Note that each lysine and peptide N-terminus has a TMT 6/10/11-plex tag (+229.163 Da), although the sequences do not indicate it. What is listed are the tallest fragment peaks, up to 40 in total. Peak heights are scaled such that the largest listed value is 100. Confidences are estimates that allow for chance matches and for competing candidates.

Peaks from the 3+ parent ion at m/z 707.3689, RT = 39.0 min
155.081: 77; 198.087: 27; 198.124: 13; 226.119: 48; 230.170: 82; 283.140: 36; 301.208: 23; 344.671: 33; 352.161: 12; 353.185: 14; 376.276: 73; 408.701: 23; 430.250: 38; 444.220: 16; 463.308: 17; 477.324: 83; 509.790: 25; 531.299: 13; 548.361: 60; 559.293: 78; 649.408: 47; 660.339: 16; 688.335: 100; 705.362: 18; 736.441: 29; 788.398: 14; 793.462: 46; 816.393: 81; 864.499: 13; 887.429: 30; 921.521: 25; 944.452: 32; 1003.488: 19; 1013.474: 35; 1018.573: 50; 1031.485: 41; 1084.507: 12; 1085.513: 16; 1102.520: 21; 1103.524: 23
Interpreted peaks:
ion	m/z
y1+	376.28
y2+	477.32
y3+	548.36
y4+	649.41
y5+	736.44
y6+	793.46
y7+	864.50
y8+	921.52
y9+	1018.57
y9++	509.79
b1+	301.21
b2+	430.25
b3+	559.29
b4+	688.34
b5+	816.39
b6+	887.43
b7+	944.45
b8+	1031.49
b9+	1102.52
b8-H2O+	1013.47
b9-H2O+	1084.51
a3+	531.30
a4+	660.34
a5+	788.40
a8+	1003.49
int(PG)	155.08
int(APG)	226.12
int(PGAG)	283.14
cleaved tag	230.17
b9-H2O+ isotope	1085.51
b9+ isotope	1103.52
Match: AEEEQAGSAPGAGSTATK 0.99
Modified residues: only the fixed ones
Chemical formula: C82[13C]8H148N22[15N]2O34
Theoretical neutral mass: 2119.0799 Da
Mass error: +2.3 ppm
Bond coverage: 17 of 17
Measured neutral mass: 2119.085 Da
Stretches of unproven order: none

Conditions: The sample is from Homo sapiens. The sample: strain: HUDEP2; material: cells; mixed conditions: wild type and HBB knockout. Enzyme used for proteolysis: trypsin. These are HCD spectra acquired on LTQ Orbitrap.